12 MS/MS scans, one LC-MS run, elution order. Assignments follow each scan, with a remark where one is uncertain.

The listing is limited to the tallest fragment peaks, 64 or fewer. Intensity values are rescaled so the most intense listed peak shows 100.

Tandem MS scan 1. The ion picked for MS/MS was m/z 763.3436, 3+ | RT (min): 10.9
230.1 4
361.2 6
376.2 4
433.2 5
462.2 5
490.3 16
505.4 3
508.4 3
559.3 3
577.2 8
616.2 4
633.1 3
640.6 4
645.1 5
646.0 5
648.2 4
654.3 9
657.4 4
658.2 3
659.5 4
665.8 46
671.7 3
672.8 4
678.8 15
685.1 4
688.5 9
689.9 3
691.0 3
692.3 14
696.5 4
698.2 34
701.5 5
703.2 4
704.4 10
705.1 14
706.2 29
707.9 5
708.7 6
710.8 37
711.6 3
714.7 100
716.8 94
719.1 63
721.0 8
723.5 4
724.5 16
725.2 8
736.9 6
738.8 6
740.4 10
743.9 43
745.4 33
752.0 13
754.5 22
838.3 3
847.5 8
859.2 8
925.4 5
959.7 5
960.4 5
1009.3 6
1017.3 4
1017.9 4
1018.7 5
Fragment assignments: 724.5 -> y5, 654.3 -> b9^2, 719.1 -> b10^2, 847.5 -> b12^2, 577.2 -> y4-H2O, 754.5 -> y6-H3PO4, 490.3 -> a3, 706.2 -> y5-H2O or y10-H2O^2
Best match: [+229.1629]-NSSPEDRYEEQERS[+79.9663]PR
How sure: probable
Other possibilities: none in contention
Mods: a TMT 6/10/11-plex tag on the N-terminus and phosphorylation on S14; Precursor error: +0.9 ppm; Organism: Homo sapiens; Measured neutral mass: 2287.009 Da; Order not fixed by the main ion series: N1-E9, R13-R16

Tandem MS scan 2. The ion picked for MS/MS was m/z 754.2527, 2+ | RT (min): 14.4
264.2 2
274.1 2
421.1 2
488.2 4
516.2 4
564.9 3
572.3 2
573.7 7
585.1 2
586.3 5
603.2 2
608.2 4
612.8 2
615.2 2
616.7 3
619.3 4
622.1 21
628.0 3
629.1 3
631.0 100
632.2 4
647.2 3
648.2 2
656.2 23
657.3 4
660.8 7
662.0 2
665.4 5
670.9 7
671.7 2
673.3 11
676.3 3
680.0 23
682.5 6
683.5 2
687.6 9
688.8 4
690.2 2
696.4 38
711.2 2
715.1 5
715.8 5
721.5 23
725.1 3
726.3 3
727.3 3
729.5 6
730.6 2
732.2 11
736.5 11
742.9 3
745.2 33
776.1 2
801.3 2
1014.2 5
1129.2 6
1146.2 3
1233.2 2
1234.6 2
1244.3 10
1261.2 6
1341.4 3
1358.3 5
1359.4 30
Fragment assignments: 264.2 -> y2, 488.2 -> b2, 603.2 -> b3, 732.2 -> b4, 1014.2 -> b6, 1129.2 -> b7, 1244.3 -> b8, 1358.3 -> b9, 585.1 -> b3-H2O, 801.3 -> b5-H3PO4, 1146.2 -> b8-H3PO4, 1341.4 -> b9-NH3, 745.2 -> p-H2O^2
Best match: [+229.1629]-EEDES[+79.9663]DDDNM
How sure: probable
Other possibilities: none in contention
Mods: a TMT 6/10/11-plex tag on the N-terminus and phosphorylation on S5; Precursor error: +0.0 ppm; Organism: Homo sapiens; Measured neutral mass: 1506.491 Da; Order not fixed by the main ion series: E1-E2, S5-D6

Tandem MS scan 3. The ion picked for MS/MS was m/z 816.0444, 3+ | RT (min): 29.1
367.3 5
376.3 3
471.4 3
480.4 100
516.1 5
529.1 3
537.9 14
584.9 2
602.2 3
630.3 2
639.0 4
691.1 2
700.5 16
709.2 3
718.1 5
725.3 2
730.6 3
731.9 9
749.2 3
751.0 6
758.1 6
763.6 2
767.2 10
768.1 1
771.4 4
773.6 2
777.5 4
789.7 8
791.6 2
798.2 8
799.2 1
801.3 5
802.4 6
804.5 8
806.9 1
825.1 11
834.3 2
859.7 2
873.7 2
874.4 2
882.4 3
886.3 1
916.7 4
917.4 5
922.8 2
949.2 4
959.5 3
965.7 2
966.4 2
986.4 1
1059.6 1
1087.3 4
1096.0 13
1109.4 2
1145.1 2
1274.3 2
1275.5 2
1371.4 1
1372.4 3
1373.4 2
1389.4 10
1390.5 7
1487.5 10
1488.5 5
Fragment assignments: 376.3 -> y1, 367.3 -> y2^2, 959.5 -> y4, 480.4 -> y4^2, 537.9 -> y5^2, 731.9 -> y9^2, 825.1 -> y11^2, 882.4 -> y12^2, 516.1 -> b3, 798.2 -> b5, 1372.4 -> b11, 1487.5 -> b12, 700.5 -> b5-H3PO4, 886.3 -> b7-H3PO4, 1274.3 -> b11-H3PO4, 1389.4 -> b12-H3PO4, 799.2 -> b5+i, 1275.5 -> b11-H3PO4+i, 1373.4 -> b11+i, 1390.5 -> b12-H3PO4+i, 1488.5 -> b12+i
Best match: [+229.1629]-GNDS[+79.9663]DGEGESDDPEK[+229.1629]K[+229.1629]
How sure: secure
Other possibilities: none in contention
Mods: a TMT 6/10/11-plex tag on the N-terminus, phosphorylation on S4, a TMT 6/10/11-plex tag on K15 and a TMT 6/10/11-plex tag on K16; Precursor error: -1.6 ppm; Organism: Homo sapiens; Measured neutral mass: 2445.111 Da; Order not fixed by the main ion series: G1-D3, G6-E7, G8-D11, P13-E14

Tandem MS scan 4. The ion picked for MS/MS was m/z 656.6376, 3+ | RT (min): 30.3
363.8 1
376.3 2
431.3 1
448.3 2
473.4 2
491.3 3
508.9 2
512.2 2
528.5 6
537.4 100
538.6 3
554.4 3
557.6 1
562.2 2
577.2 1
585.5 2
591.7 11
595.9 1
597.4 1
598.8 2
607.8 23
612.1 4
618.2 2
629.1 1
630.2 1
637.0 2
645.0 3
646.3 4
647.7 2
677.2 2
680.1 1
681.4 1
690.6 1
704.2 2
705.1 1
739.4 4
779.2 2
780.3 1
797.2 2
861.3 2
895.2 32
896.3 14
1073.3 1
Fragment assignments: 376.3 -> y1, 491.3 -> y2, 562.2 -> y3, 537.4 -> y8^2, 895.2 -> b6, 646.3 -> b10^2, 896.3 -> b6+i
Best match: [+229.1629]-NESS[+79.9663]PAPPDSDADK[+229.1629]
How sure: favoured
Other possibilities: [+229.1629]-NES[+79.9663]SPAPPDSDADK[+229.1629] (outside chance); [+229.1629]-NESSPAPPDS[+79.9663]DADK[+229.1629] (outside chance)
The site of the modification is ambiguous.
Organism: Homo sapiens; Measured neutral mass: 1966.891 Da

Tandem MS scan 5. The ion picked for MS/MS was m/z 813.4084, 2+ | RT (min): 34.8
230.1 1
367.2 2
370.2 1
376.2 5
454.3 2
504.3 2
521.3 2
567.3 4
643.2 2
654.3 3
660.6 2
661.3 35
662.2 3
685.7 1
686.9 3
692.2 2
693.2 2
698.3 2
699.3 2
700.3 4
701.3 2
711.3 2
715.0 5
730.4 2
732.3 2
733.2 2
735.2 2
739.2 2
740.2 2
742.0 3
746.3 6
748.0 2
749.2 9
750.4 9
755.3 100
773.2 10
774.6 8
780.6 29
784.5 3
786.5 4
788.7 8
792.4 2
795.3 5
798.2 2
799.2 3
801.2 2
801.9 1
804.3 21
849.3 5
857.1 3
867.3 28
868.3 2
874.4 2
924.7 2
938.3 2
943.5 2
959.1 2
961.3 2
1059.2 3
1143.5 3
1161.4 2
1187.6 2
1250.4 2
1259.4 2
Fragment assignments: 376.2 -> y1, 661.3 -> y4, 1259.4 -> y10, 367.2 -> b1, 567.3 -> b3, 654.3 -> b4, 711.3 -> b5, 1250.4 -> b10, 730.4 -> y5-H3PO4, 874.4 -> y7-H3PO4, 961.3 -> y8-H3PO4, 867.3 -> b7-H3PO4, 804.3 -> p-H2O^2, 662.2 -> y4+i, 868.3 -> b7-H3PO4+i
Best match: [+229.1629]-HSLSGSS[+79.9663]PGMK[+229.1629]
How sure: probable
Other possibilities: none in contention
Mods: a TMT 6/10/11-plex tag on the N-terminus, phosphorylation on S7 and a TMT 6/10/11-plex tag on K11; Precursor error: -1.7 ppm; Organism: Homo sapiens; Measured neutral mass: 1624.802 Da; Order not fixed by the main ion series: S2-L3, S6-S7, P8-M10

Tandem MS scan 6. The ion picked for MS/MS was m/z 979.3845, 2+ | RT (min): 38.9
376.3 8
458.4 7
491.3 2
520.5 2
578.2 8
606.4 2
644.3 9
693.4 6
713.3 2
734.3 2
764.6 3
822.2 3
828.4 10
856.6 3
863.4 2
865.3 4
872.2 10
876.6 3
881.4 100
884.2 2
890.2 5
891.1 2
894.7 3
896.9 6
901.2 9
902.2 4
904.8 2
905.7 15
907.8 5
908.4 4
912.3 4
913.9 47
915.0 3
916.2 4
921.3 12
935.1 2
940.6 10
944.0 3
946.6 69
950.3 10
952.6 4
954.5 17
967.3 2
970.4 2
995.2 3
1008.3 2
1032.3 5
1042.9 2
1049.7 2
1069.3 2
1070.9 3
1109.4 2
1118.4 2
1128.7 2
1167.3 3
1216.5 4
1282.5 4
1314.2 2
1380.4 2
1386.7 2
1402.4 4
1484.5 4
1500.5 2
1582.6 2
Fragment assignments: 376.3 -> y1, 491.3 -> y2, 578.2 -> y3, 693.4 -> y4, 865.3 -> y6, 1032.3 -> y7, 458.4 -> b2, 644.3 -> b4, 1380.4 -> b10, 1582.6 -> b12, 1216.5 -> y9-H3PO4, 1402.4 -> y11-H3PO4, 713.3 -> b5-H3PO4, 828.4 -> b6-H3PO4, 908.4 -> b6-H2O, 1167.3 -> b9-H3PO4, 1282.5 -> b10-H3PO4, 1484.5 -> b12-H3PO4
Best match: [+229.1629]-LDADS[+79.9663]DS[+79.9663]GDDSDK[+229.1629]
How sure: secure
Other possibilities: none in contention
Mods: a TMT 6/10/11-plex tag on the N-terminus, phosphorylation on S5, phosphorylation on S7 and a TMT 6/10/11-plex tag on K13; Precursor error: -5.1 ppm; Organism: Homo sapiens; Measured neutral mass: 1956.754 Da; Order not fixed by the main ion series: L1-D2, A3-D4, S5-D6, G8-D9

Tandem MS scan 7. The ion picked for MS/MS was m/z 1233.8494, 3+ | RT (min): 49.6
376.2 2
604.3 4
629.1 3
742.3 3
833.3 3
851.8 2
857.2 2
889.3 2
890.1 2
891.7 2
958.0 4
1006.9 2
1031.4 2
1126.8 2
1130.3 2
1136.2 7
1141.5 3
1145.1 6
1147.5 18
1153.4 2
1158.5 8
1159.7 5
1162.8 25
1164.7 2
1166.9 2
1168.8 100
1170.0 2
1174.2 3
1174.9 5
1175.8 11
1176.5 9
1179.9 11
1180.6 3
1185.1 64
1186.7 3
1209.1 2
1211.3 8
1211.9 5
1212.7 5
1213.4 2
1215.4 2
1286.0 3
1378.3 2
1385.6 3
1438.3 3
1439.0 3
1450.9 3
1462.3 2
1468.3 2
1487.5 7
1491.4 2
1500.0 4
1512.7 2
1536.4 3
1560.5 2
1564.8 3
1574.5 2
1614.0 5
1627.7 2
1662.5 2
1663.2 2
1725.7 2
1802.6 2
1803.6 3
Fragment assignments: 376.2 -> y1, 604.3 -> y3, 1006.9 -> y13^2, 1536.4 -> y22^2, 1186.7 -> b8, 1802.6 -> b13, 1286.0 -> b17^2, 1487.5 -> y22-H3PO4^2, 1136.2 -> b15-H2O^2, 1179.9 -> b16-H3PO4^2, 1385.6 -> b19-H3PO4^2, 1500.0 -> b22-H3PO4^2, 1614.0 -> b24-H3PO4^2
Best match: [+229.1629]-M[+15.9949]HDGELEEQEEDDEK[+229.1629]S[+79.9663]DS[+79.9663]EGGDLDK[+229.1629]
How sure: secure
Other possibilities: none in contention
Mods: a TMT 6/10/11-plex tag on the N-terminus, oxidation on M1, a TMT 6/10/11-plex tag on K15, phosphorylation on S16, phosphorylation on S18 and a TMT 6/10/11-plex tag on K25; Precursor error: -1.3 ppm; Organism: Homo sapiens; Measured neutral mass: 3698.526 Da; Order not fixed by the main ion series: M1-D3, G4-E8, Q9-D12, E14-D17, S18-D22, L23-D24

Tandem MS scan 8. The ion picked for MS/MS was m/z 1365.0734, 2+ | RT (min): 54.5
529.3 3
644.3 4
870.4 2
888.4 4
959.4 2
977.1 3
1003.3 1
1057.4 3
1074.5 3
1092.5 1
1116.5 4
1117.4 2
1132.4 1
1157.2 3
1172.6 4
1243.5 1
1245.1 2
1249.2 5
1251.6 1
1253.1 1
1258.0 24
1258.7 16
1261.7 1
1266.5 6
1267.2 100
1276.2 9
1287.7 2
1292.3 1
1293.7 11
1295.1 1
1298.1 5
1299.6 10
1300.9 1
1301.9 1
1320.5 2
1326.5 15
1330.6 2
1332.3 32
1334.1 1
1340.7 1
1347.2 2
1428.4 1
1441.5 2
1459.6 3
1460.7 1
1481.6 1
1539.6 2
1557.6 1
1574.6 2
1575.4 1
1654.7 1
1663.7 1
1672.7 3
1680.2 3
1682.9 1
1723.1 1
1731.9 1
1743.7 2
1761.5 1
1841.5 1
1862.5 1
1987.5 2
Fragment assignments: 529.3 -> y4, 644.3 -> y5, 888.4 -> y7, 1672.7 -> y13, 1057.4 -> b5, 1172.6 -> b6, 870.4 -> y7-H2O, 1330.6 -> y11-H3PO4, 1459.6 -> y12-H3PO4, 1539.6 -> y12-H2O, 1574.6 -> y13-H3PO4, 959.4 -> b5-H3PO4, 1074.5 -> b6-H3PO4, 1743.7 -> b11-H3PO4, 1460.7 -> y12-H3PO4+i, 1575.4 -> y13-H3PO4+i
Best match: [+229.1629]-K[+229.1629]TS[+79.9663]SDDES[+79.9663]EEDEDDLLQR
How sure: uncertain
Other possibilities: [+229.1629]-K[+229.1629]TSS[+79.9663]DDES[+79.9663]EEDEDDLLQR (outside chance); [+229.1629]-K[+229.1629]T[+79.9663]SSDDES[+79.9663]EEDEDDLLQR (outside chance)
The site of the modification is ambiguous.
Organism: Homo sapiens; Measured neutral mass: 2728.132 Da

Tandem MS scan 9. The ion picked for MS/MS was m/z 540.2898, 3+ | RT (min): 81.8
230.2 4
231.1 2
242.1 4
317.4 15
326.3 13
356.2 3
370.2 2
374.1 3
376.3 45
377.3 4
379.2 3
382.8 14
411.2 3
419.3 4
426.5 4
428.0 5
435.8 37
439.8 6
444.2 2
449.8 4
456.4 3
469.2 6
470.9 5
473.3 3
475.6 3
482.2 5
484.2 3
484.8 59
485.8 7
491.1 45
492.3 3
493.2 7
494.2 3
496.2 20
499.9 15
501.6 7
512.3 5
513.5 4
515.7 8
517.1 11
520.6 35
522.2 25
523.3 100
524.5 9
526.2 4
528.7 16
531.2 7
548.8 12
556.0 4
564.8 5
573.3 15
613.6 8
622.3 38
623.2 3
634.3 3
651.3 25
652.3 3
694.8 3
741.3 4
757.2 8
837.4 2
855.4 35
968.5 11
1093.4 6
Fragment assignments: 376.3 -> y1, 523.3 -> y2, 651.3 -> y3, 326.3 -> y3^2, 382.8 -> y4^2, 439.8 -> y5^2, 741.3 -> b5, 855.4 -> b6, 968.5 -> b7, 484.8 -> b7^2, 548.8 -> b8^2, 622.3 -> b9^2, 469.2 -> b3-H3PO4, 837.4 -> b6-H2O, 379.2 -> b6-H3PO4^2, 435.8 -> b7-H3PO4^2, 499.9 -> b8-H3PO4^2, 573.3 -> b9-H3PO4^2, 613.6 -> b9-H2O^2, 377.3 -> y1+i, 524.5 -> y2+i, 652.3 -> y3+i
Best match: [+229.1629]-LGS[+79.9663]SSNLQFK[+229.1629]
How sure: favoured
Other possibilities: [+229.1629]-LGSS[+79.9663]SNLQFK[+229.1629] (outside chance)
The site of the modification is ambiguous.
Organism: Homo sapiens; Measured neutral mass: 1617.848 Da

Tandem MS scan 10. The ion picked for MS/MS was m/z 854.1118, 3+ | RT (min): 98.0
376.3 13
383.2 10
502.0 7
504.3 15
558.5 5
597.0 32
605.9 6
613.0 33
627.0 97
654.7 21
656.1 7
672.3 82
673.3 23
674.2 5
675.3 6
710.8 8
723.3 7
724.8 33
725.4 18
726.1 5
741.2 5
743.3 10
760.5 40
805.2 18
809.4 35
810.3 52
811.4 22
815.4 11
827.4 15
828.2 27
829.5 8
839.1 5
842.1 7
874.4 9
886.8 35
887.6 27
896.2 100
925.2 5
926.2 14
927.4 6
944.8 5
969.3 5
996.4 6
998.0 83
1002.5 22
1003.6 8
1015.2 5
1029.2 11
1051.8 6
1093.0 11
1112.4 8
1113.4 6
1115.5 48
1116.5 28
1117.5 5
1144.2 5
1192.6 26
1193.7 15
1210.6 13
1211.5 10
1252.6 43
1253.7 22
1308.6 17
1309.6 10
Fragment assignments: 376.3 -> y1, 504.3 -> y3, 672.3 -> y5, 926.2 -> y7, 1112.4 -> y9, 1308.6 -> y11, 654.7 -> y11^2, 723.3 -> y12^2, 743.3 -> b5, 874.4 -> b6, 1002.5 -> b7, 1115.5 -> b8, 1252.6 -> b9, 627.0 -> b9^2, 675.3 -> b10^2, 724.8 -> b11^2, 760.5 -> b12^2, 1029.2 -> b17^2, 1093.0 -> b19^2, 741.2 -> y6-H3PO4, 1210.6 -> y11-H3PO4, 605.9 -> y11-H3PO4^2, 896.2 -> b15-H3PO4^2, 809.4 -> b13-H2O^2 or b13-NH3^2, 673.3 -> y5+i, 927.4 -> y7+i, 1003.6 -> b7+i, 1116.5 -> b8+i, 1253.7 -> b9+i, 1309.6 -> y11+i
Best match: [+229.1629]-LGELTMQLHPVADSS[+79.9663]PAGAK[+229.1629]
How sure: probable
Other possibilities: [+229.1629]-LGELTMQLHPVADS[+79.9663]SPAGAK[+229.1629] (outside chance)
The site of the modification is ambiguous.
Mods: a TMT 6/10/11-plex tag on the N-terminus, phosphorylation on S15 and a TMT 6/10/11-plex tag on K20; Precursor error: -1.5 ppm; Organism: Homo sapiens; Measured neutral mass: 2559.314 Da; Order not fixed by the main ion series: L1-T5, S14-S15, P16-A17, G18-A19

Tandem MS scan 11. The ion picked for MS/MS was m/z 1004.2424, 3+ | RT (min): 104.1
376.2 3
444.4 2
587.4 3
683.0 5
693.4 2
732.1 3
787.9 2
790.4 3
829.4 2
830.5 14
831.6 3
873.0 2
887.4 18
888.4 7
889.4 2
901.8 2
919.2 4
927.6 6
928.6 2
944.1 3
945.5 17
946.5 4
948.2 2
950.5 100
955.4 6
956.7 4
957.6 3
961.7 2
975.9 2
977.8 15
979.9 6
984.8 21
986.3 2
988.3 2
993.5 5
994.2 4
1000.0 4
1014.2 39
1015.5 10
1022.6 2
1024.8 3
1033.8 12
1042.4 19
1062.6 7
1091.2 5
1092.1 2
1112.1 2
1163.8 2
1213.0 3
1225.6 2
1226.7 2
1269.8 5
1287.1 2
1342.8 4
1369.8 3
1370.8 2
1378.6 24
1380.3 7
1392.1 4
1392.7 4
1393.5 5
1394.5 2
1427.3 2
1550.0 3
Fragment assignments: 376.2 -> y1, 790.4 -> y5, 887.4 -> y6, 444.4 -> y6^2, 1225.6 -> y10, 950.5 -> y16^2, 1033.8 -> y17^2, 1091.2 -> y18^2, 587.4 -> b1, 830.5 -> b3, 945.5 -> b4, 984.8 -> y17-H3PO4^2, 1042.4 -> y18-H3PO4^2, 1163.8 -> y20-H3PO4^2, 927.6 -> b4-H2O, 683.0 -> b8-H3PO4^2, 831.6 -> b3+i, 888.4 -> y6+i, 928.6 -> b4-H2O+i, 946.5 -> b4+i
Best match: [+229.1629]-K[+229.1629]QDDS[+79.9663]PPRPIIGPALPPGFIK[+229.1629]
How sure: secure
Other possibilities: none in contention
Mods: a TMT 6/10/11-plex tag on the N-terminus, a TMT 6/10/11-plex tag on K1, phosphorylation on S5 and a TMT 6/10/11-plex tag on K21; Precursor error: +0.9 ppm; Organism: Homo sapiens; Measured neutral mass: 3009.705 Da; Order not fixed by the main ion series: Q2-D3, P6-I11, G12-L15, P17-I20

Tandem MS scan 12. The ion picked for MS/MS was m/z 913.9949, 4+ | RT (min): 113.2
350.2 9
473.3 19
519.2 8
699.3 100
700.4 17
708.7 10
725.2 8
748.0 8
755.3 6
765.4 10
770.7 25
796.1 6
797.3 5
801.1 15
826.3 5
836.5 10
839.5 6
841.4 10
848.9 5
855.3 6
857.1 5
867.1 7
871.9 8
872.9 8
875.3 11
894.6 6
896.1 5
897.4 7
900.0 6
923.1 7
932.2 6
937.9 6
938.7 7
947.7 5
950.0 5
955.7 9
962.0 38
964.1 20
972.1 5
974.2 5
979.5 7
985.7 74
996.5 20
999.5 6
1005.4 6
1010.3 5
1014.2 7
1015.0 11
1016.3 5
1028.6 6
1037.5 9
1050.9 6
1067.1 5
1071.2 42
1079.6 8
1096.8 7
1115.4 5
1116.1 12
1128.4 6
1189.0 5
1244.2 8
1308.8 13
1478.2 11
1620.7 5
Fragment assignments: 473.3 -> y2, 699.3 -> y4, 350.2 -> y4^2, 841.4 -> y6, 1037.5 -> y8, 519.2 -> y8^2, 748.0 -> y12^2, 755.3 -> b7, 826.3 -> b8, 897.4 -> b9, 996.5 -> b10, 765.4 -> b15^2, 801.1 -> b16^2, 836.5 -> b17^2, 871.9 -> b18^2, 1115.4 -> b23^2, 1244.2 -> b25^2, 1308.8 -> b26^2, 1478.2 -> b30^2, 1079.6 -> b11-H3PO4, 964.1 -> b20-H2O^2, 1071.2 -> b22-H2O^2, 1015.0 -> b21-H2O^2 or b21-NH3^2, 700.4 -> y4+i
Best match: [+229.1629]-AVAAAAAAAVT[+79.9663]PAAIAAATTTLAQEEPVAAPEPK[+229.1629]
How sure: probable
Other possibilities: none in contention
Mods: a TMT 6/10/11-plex tag on the N-terminus, phosphorylation on T11 and a TMT 6/10/11-plex tag on K34; Precursor error: -0.7 ppm; Organism: Homo sapiens; Measured neutral mass: 3651.950 Da; Order not fixed by the main ion series: A1-A7, T11-I15, T19-L22, Q24-E25, P27-V28, P31-E32, P33-K34

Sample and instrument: The sample comes from Homo sapiens. Experimental condition: strain: HEK293T; material: cells; extract: phosphopeptide enrichment (Fe-NTA); fraction: 1. Proteolytic enzyme: trypsin. How were the spectra acquired? On Orbitrap Fusion Lumos, using CID. MS2 resolution: low (0.5 m/z tolerance).